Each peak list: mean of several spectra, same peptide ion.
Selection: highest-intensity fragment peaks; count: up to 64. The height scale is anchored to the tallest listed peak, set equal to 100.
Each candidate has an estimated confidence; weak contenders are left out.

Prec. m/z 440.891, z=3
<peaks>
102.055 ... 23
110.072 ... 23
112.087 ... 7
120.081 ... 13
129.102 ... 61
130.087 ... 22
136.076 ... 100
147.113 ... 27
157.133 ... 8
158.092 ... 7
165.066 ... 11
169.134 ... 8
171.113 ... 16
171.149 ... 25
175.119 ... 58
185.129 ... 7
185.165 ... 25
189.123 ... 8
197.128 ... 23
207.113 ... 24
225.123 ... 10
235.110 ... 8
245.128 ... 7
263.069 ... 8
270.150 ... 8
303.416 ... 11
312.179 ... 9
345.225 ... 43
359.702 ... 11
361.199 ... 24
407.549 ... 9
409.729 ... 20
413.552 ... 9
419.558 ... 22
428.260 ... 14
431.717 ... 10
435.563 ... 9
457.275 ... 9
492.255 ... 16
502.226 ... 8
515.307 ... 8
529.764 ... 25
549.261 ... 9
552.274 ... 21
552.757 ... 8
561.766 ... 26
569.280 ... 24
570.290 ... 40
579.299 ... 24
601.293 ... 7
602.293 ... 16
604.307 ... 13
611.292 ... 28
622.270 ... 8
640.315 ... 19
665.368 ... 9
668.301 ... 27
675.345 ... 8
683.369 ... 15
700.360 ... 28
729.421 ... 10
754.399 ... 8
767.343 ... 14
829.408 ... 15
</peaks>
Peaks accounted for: 175.119 [y1 +R], 345.225 [y3 +GL], 492.255 [y4 +M[Oxidation]], 561.766 [y9²⁺], 611.292 [y10²⁺ +V], 700.360 [b6], 829.408 [b7 +E], 158.092 [y1-NH3], 428.260 [y4-CH4SO], 529.764 [y9-CH4SO²⁺], 552.757 [y9-H2O²⁺], 579.299 [y10-CH4SO²⁺], 602.293 [y10-H2O²⁺], 171.149 [a2], 419.558 [prec-CH4SO³⁺], 502.226 [int(RTED)], 102.055 [immonium E], 112.087 [immonium R-NH3]
Proposed peptide: VVRTEDEM[Oxidation]GLR, 0.99
Mods: oxidation on M8 | Chemical formula: C53H93N17O20S | Matched intensity: 34% | Bond coverage: 6 of 10

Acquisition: The origin of the sample is Escherichia coli. Spectra were acquired by HCD fragmentation.